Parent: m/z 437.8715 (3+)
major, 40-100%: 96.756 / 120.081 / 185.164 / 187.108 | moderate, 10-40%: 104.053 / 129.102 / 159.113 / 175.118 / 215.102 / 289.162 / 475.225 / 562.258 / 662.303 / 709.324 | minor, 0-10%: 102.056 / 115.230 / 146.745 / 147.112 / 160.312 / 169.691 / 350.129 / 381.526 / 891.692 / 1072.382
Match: DVMSVAFSADNR - 0.99
Mods: none | Elemental formula: C54H86N16O20S | Intensity explained: 61% | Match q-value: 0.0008 | Stretches of unproven order: D1-V2, M3-A6, A9-D10
Ion assignments:
mz,ion
175.118,y1
289.162,y2
475.225,y4
562.258,y5
709.324,y6
215.102,b2
187.108,a2
104.053,M immonium
120.081,F immonium

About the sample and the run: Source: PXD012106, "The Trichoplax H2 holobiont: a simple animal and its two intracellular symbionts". The specimen is from Trichoplax sp. H2. Conditions of this sample: material: whole animals. The peptides result from digestion with trypsin. Fragmentation by HCD; spectra measured on Q Exactive.